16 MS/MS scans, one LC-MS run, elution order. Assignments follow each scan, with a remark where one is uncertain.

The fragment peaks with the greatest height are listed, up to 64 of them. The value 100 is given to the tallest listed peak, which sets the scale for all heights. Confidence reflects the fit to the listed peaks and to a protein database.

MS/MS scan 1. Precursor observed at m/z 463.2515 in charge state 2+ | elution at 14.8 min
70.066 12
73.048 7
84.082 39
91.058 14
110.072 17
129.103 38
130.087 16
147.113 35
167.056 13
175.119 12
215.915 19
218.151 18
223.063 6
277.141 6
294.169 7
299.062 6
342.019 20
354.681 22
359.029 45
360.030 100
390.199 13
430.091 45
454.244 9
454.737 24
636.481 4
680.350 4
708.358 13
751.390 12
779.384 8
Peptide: HRVNSNAK (very likely)
Calculated mass: 924.4890 Da; Protein match: Lysine-specific demethylase 4C (Kdm4c, Q8VCD7)
What each peak is:
147.113,y1
218.151,y2
294.169,b2
708.358,b6
354.681,b6++
390.199,b7++
129.103,y1-H2O
130.087,y1-NH3
277.141,b2-NH3
454.244,parent-H2O++
454.737,parent-NH3++
84.082,imm. K-NH3
110.072,imm. H

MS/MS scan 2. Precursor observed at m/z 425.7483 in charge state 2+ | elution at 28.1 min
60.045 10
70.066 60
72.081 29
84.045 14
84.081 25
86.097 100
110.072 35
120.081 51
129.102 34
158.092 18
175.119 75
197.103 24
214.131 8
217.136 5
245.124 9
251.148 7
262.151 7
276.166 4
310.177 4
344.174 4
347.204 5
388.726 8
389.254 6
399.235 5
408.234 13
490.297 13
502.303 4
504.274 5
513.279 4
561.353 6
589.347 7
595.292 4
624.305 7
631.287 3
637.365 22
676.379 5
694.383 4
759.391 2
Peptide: KFGAKGSR (likely)
What each peak is:
175.119,y1
262.151,y2
589.347,b6
676.379,b7
158.092,y1-NH3
245.124,y2-NH3
561.353,a6
60.045,imm. S
84.081,imm. K-NH3
120.081,imm. F

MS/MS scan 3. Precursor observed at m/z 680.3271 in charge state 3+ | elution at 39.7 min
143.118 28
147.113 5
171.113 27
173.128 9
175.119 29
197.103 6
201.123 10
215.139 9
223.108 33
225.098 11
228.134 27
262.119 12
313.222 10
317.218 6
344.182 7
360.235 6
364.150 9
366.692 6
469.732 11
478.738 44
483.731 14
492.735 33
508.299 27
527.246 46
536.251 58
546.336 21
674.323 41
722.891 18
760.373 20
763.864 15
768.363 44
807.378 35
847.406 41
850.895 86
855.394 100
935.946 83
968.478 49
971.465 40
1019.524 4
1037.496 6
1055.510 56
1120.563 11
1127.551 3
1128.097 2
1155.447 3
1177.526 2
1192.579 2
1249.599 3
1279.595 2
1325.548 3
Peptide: FGDRNGLSHSLSGFSQSSR (very likely)
Calculated mass: 2037.9617 Da; Protein match: NF-kappa-B-activating protein (Nkap, Q9D0F4)
What each peak is:
175.119,y1
768.363,y7
855.394,y8
968.478,y9
1055.510,y10
1192.579,y11
1279.595,y12
760.373,b7
847.406,b8
492.735,b9++
536.251,b10++
1037.496,y10-H2O
483.731,b9-H2O++
527.246,b10-H2O++
674.323,parent-H2O+++
143.118,GL-CO internal
171.113,GL internal
173.128,LS-CO internal
197.103,SH-CO internal
201.123,LS internal
225.098,SH internal

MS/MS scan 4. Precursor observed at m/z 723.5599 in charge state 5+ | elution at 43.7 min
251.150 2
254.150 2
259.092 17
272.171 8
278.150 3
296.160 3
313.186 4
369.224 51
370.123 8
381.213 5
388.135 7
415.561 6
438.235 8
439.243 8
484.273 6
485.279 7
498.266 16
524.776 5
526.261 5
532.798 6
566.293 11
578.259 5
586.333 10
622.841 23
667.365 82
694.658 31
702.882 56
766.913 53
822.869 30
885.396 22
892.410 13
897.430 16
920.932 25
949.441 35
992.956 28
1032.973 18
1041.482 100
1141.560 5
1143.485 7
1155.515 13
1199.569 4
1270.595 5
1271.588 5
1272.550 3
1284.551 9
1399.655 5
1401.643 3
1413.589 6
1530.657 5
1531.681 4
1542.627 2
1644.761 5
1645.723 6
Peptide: ALREKGPSQPPTAAQPSGPVNMEETRPEGGYFSK (very likely)
Calculated mass: 3612.7631 Da; Protein match: PALM2-AKAP2 fusion protein (Pakap, O54931)
What each peak is:
381.213,y3
1141.560,y10
1270.595,y11
1399.655,y12
822.869,y14++
920.932,y16++
949.441,y17++
992.956,y18++
1041.482,y19++
694.658,y19+++
484.273,b9++
532.798,b10++
667.365,b13++
702.882,b14++
766.913,b15++
526.261,y4-H2O
1032.973,y19-NH3++
622.841,b12-H2O++
254.150,GPV internal
259.092,EE internal
278.150,PPT-H2O internal
296.160,PPT internal
438.235,PPTAA internal
566.293,PPTAAQ internal
1271.588,y11 M+1
Likely interfering peptide: STHSLLEEEEEEEEEPPR, charge 3, m/z 723.65; its peaks: y2 272.171, y3 369.224, y4 498.266, y7 885.396, b8 897.430, y9 1143.485, b10 1155.515, b11 1284.551

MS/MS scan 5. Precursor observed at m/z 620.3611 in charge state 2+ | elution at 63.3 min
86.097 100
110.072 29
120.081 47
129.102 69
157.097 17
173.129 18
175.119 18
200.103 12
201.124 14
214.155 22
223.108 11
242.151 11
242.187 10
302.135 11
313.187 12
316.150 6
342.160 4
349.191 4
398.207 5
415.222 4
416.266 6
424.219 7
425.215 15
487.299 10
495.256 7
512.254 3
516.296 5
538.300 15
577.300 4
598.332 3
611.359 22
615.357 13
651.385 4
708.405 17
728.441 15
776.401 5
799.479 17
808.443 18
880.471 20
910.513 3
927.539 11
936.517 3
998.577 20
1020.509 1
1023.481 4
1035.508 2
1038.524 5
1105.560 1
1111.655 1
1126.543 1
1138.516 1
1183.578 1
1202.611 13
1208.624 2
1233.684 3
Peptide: QLAQALQAALGR (near certain)
Calculated mass: 1238.7095 Da; Protein match: DNA-directed RNA polymerase, mitochondrial (Polrmt, Q8BKF1)
What each peak is:
175.119,y1
416.266,y4
487.299,y5
615.357,y6
728.441,y7
799.479,y8
927.539,y9
998.577,y10
1111.655,y11
242.151,b2
313.187,b3
598.332,y6-NH3
910.513,y9-NH3
424.219,b4-NH3
495.256,b5-NH3
214.155,a2
611.359,parent-H2O++
200.103,AQ internal
86.097,imm. L/I
Likely interfering peptide: LSDVLKPLTDAQVEAMK, charge 3, m/z 620.00; its peaks: b2 201.124, b3 316.150, y3 349.191, b4 415.222, y5 577.300, y7 776.401, y10 1105.560, y11 1202.611

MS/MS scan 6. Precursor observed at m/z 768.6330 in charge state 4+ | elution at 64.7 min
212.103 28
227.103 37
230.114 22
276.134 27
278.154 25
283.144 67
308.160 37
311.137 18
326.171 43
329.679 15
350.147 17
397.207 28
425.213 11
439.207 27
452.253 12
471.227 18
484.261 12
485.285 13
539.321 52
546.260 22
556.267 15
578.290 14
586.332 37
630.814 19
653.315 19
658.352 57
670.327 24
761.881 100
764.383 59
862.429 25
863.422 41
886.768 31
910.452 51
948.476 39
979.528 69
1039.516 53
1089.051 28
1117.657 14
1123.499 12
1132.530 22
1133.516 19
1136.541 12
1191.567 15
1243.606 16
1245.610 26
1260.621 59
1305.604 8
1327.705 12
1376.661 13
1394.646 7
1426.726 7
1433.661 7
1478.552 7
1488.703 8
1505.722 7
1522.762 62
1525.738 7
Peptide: QTLAATDGHVDVNQVPETLDRQYELMK (very likely)
Calculated mass: 3070.5030 Da; Protein match: Microtubule-actin cross-linking factor 1, isoforms 1/2/3/4 (Macf1, Q9QXZ0)
What each peak is:
278.154,y2
484.261,y7++
1522.762,y12
761.881,y12++
1039.516,y17++
1089.051,y18++
1243.606,y21++
886.768,y23+++
910.452,y24+++
230.114,b2
1505.722,y12-NH3
212.103,b2-H2O
326.171,b3-NH3
397.207,b4-NH3
546.260,b11-H2O++
1191.567,b12-NH3
1305.604,b13-NH3
653.315,b13-NH3++
1433.661,b14-NH3
764.383,parent-NH3++++
227.103,PE internal
556.267,PETLD internal

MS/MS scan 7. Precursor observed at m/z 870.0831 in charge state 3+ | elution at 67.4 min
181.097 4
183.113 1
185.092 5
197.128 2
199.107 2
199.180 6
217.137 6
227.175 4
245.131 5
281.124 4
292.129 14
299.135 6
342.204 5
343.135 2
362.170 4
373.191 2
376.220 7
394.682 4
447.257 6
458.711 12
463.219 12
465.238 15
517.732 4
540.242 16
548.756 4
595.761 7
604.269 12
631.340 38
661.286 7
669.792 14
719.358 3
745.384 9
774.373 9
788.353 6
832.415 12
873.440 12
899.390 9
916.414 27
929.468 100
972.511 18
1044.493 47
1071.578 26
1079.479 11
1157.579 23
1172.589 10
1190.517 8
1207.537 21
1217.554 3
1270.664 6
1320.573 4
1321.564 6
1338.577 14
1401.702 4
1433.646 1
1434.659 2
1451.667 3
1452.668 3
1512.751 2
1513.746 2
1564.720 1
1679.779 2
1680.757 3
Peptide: TPYTPNNQYQMLLDPSNPSAGTAK (very likely); or PTYTPNNQYQMLLDPSNPSAGTAK (long shot)
Calculated mass: 2607.2275 Da; Protein match: Protein kinase C binding protein 1 (Zmynd8, Q80Y82)
What each peak is, assuming the first:
376.220,y4
447.257,y5
631.340,y7
745.384,y8
373.191,y8++
832.415,y9
929.468,y10
465.238,y10++
1044.493,y11
1157.579,y12
1270.664,y13
1401.702,y14
199.107,b2
362.170,b3
463.219,b4
788.353,b7
916.414,b8
1079.479,b9
1207.537,b10
1338.577,b11
1451.667,b12
1679.779,b14
181.097,b2-H2O
899.390,b8-NH3
1190.517,b10-NH3
1320.573,b11-H2O
1433.646,b12-H2O
185.092,PS internal
199.180,LL-CO internal
217.137,ML-CO internal
227.175,LL internal
245.131,ML internal
281.124,PSN-H2O internal
292.129,QY internal
299.135,PSN internal
342.204,LLD internal
1434.659,b12-H2O M+1
1452.668,b12 M+1

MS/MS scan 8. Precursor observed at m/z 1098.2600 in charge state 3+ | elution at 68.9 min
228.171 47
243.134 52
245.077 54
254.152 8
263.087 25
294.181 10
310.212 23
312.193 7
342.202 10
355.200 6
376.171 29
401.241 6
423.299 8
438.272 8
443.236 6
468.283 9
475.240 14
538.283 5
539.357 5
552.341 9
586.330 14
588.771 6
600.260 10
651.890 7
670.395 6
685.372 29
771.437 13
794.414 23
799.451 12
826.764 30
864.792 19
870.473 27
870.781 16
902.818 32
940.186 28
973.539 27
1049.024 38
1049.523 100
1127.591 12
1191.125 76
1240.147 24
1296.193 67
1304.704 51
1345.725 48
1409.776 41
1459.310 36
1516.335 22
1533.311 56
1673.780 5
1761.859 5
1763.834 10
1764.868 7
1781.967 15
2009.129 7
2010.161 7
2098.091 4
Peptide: VKPTLMTVRPPVPLPASSHPASTNEPIVLED (very likely)
Calculated mass: 3291.7537 Da; Protein match: Metastasis-associated protein MTA2 (Mta2, Q9R190)
What each peak is:
263.087,y2
376.171,y3
475.240,y4
685.372,y6
1763.834,y17
1533.311,y29++
228.171,b2
539.357,b5
670.395,b6
771.437,b7
2009.129,b19
1304.704,b25++
1409.776,b27++
1459.310,b28++
245.077,y2-H2O
651.890,b12-NH3++
1296.193,b25-NH3++
294.181,PPV internal
310.212,VPL internal
312.193,PTL internal
342.202,VLE internal
423.299,PIVL internal
552.341,PIVLE internal
600.260,PASTNE internal

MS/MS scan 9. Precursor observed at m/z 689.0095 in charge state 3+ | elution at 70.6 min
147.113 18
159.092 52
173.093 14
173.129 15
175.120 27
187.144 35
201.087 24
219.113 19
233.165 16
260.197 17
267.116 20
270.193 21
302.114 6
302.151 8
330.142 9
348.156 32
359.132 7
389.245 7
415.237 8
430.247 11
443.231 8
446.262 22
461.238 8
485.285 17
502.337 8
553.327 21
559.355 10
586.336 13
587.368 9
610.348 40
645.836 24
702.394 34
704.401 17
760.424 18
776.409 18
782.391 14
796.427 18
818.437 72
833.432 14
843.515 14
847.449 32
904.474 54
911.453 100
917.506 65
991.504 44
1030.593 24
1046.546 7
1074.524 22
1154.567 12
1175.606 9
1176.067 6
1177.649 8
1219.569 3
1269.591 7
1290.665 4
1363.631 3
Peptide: RLPWGWDYSGSSNLGELK (near certain)
Calculated mass: 2064.0065 Da; Protein match: SWI/SNF-related matrix-associated actin-dependent regulator of chromatin subfamily A-like protein 1 (Smarcal1, Q8BJL0)
What each peak is:
147.113,y1
260.197,y2
389.245,y3
446.262,y4
559.355,y5
760.424,y7
847.449,y8
904.474,y9
991.504,y10
1154.567,y11
1269.591,y12
270.193,b2
553.327,b4
610.348,b5
796.427,b6
911.453,b7
1074.524,b8
175.120,b3-H2O++
302.114,WD internal
359.132,GWD internal
159.092,imm. W

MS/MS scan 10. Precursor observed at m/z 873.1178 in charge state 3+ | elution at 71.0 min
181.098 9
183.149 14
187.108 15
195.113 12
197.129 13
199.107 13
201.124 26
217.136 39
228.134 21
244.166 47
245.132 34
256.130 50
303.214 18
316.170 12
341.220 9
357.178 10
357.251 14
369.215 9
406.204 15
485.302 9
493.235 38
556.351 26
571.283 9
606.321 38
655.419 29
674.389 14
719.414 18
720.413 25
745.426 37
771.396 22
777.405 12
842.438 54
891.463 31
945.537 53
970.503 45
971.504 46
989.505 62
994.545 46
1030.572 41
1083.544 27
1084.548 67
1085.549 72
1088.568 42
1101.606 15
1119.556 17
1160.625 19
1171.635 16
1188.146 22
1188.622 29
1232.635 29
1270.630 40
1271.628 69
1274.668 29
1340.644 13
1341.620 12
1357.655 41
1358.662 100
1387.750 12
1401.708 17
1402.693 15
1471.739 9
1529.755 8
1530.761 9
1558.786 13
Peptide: KLQQSGEAFVQDDSCVNIVAQLPK (very likely)
Calculated mass: 2616.3218 Da; Protein match: Lysine-specific demethylase 3A (Kdm3a, Q6PCM1)
What each peak is:
244.166,y2
357.251,y3
485.302,y4
556.351,y5
655.419,y6
1171.635,y11
1401.708,y13
1529.755,y14
771.396,b7
842.438,b8
989.505,b9
1088.568,b10
971.504,b9-H2O
1530.761,y14 M+1
Likely interfering peptide: VSSLSWNSYILSSGSR, charge 2, m/z 871.94; its peaks: b2 187.108, y4 406.204, y5 493.235, y6 606.321, y10 1083.544

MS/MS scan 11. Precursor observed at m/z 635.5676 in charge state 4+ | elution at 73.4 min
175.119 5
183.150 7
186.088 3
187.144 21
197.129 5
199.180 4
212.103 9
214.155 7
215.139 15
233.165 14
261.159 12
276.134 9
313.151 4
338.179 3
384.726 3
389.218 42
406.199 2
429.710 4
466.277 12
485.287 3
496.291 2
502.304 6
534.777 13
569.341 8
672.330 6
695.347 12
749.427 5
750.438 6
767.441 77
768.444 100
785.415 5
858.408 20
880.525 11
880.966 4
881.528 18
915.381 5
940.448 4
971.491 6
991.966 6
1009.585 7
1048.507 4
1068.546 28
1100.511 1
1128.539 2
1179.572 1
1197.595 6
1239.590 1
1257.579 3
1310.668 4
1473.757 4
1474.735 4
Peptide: LTGTAIDCYKYLEPLYNDYRK (near certain)
Calculated mass: 2538.2465 Da; Protein match: Pre-mRNA-splicing factor 38A (Prpf38a, Q4FK66)
What each peak is:
466.277,y3
695.347,y5
858.408,y6
429.710,y6++
971.491,y7
1068.546,y8
534.777,y8++
1197.595,y9
1310.668,y10
1473.757,y11
991.966,y15++
1048.507,y16++
215.139,b2
1179.572,y9-H2O
197.129,b2-H2O
187.144,a2
406.199,YLE internal

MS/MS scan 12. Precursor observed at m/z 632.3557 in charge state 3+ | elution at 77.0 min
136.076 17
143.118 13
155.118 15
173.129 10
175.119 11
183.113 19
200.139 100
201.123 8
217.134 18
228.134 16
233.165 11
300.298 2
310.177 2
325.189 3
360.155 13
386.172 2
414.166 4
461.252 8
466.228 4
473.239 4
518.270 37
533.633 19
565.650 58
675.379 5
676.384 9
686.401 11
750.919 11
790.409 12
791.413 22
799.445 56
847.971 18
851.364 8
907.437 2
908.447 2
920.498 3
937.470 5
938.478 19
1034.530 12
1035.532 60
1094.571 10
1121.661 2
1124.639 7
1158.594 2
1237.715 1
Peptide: LSPPECLNASLLGGVLRR (very likely)
Calculated mass: 1894.0459 Da
What each peak is:
175.119,y1
686.401,y13++
750.919,y14++
799.445,y15++
847.971,y16++
565.650,y16+++
201.123,b2
183.113,b2-H2O
907.437,b9-H2O
173.129,a2
Likely interfering peptide: NLPFDLTWQK, charge 2, m/z 631.33; its peaks: b2 228.134, b3 325.189, y3 461.252, y5 675.379, y6 790.409, y7 937.470, y8 1034.530

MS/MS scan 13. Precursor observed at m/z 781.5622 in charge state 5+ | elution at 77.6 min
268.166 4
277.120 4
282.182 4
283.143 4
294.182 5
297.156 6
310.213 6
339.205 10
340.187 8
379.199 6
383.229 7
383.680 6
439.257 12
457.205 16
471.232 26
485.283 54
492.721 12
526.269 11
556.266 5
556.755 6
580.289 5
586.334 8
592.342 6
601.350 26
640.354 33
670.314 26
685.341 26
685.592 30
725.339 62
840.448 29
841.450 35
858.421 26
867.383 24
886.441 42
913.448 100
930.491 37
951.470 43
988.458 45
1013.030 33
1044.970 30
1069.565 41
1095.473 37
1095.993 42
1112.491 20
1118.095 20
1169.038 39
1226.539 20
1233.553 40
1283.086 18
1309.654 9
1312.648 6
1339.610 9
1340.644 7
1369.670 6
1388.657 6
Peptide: ARENPSEEAQNLVEFTDEEGYGRYLDLHDCYLK (very likely)
Calculated mass: 3902.7694 Da; Protein match: Splicing factor 3A subunit 3 (Sf3a3, Q9D554)
What each peak is:
526.269,y4
858.421,y14++
1044.970,y17++
1095.473,y18++
1169.038,y19++
1283.086,y21++
471.232,b4
457.205,b8++
492.721,b9++
1112.491,b10
556.755,b10++
1226.539,b11
1339.610,b12
670.314,b12++
1233.553,b22++
988.458,y8-H2O
383.680,b7-H2O++

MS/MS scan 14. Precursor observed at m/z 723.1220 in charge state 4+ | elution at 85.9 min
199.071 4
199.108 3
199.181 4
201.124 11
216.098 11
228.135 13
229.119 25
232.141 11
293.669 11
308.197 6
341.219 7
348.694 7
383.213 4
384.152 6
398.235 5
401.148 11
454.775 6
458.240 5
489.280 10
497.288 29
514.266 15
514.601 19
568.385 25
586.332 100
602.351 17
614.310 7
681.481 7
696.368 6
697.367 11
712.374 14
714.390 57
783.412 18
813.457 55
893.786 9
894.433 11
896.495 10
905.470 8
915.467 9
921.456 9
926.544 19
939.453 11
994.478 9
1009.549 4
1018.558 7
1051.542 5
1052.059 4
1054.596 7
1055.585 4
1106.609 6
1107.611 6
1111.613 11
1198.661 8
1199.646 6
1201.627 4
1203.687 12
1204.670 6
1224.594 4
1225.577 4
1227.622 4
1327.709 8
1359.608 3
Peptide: VEVPGTFVGPPSM[Oxidation]PSGMPPLLASQPQPR (toss-up); or VEVPGTFVGPPSMPSGM[Oxidation]PPLLASQPQPR (toss-up)
Protein match: Sal-like protein 4 (Sall4, Q8BX22)
What each peak is, assuming the first:
497.288,y4
712.374,y6
783.412,y7
896.495,y8
1203.687,y11
602.351,y11++
696.368,y13++
229.119,b2
1224.594,y24-NH3++
201.124,a2
308.197,PPL internal

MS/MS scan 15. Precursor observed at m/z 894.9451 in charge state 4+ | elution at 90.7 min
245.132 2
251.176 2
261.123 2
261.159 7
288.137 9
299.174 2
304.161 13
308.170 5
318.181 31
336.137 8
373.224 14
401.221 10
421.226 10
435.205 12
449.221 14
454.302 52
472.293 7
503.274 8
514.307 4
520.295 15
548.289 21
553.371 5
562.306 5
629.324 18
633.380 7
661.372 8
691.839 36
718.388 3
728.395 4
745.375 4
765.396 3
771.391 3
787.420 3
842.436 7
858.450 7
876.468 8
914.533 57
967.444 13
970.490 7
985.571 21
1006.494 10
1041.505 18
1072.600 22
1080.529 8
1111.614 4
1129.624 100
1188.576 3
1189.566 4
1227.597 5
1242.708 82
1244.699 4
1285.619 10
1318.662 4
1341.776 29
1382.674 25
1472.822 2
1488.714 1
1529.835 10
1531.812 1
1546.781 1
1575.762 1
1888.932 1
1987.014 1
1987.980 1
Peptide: AHVDSFNYAALEGLSHAVQAIPPFEFAFKDER (very likely)
Calculated mass: 3575.7474 Da; Protein match: DNA-directed RNA polymerase I subunit RPA2 (Polr1b, P70700)
What each peak is:
304.161,y2
765.396,y6
1041.505,y8
1188.576,y9
1285.619,y10
1382.674,y11
691.839,y11++
308.170,b3
1189.566,b11
1488.714,b14
1575.762,b15
Likely interfering peptide: LFGMVLGSAPYTVPLPK, charge 2, m/z 895.50; its peaks: b2 261.159, b3 318.181, b4 449.221, y4 454.302, b5 548.289, y5 553.371, b6 661.372, b9 876.468, y8 914.533, y9 985.571, y10 1072.600, y11 1129.624, y12 1242.708, y13 1341.776, y14 1472.822, y15 1529.835

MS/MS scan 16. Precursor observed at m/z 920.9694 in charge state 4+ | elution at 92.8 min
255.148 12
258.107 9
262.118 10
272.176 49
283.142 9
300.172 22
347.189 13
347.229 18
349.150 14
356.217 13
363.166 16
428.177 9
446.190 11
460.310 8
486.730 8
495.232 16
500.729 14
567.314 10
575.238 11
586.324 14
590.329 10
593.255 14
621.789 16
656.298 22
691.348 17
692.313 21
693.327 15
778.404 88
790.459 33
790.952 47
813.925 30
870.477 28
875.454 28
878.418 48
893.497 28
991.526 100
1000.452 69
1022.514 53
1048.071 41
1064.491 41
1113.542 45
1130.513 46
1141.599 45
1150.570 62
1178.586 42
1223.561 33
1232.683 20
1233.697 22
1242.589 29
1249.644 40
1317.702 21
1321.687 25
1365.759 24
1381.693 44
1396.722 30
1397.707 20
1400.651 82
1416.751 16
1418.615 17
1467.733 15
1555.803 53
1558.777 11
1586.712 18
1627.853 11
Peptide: YYMRDVTAIESAWLLELAPHFYQQGTHLSLK (very likely)
Calculated mass: 3679.8497 Da; Protein match: Probable ATP-dependent RNA helicase DHX35 (Dhx35, A2ACQ1)
What each peak is:
347.229,y3
460.310,y4
1321.687,y11
1555.803,y13
778.404,y13++
813.925,y14++
870.477,y15++
991.526,y17++
1048.071,y18++
1000.452,b8
500.729,b8++
1113.542,b9
1242.589,b10
621.789,b10++
1400.651,b12
1586.712,b13
656.298,b11-H2O++
692.313,b12-NH3++
356.217,LLE internal

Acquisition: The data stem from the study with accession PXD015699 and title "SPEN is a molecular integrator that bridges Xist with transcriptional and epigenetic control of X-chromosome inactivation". Source organism: Mus musculus. The sample: material: nuclear extract; extract: GFP-trap immunoprecipitate. Proteolysis: trypsin. Note that the data were acquired on Q Exactive HF-X with HCD fragmentation.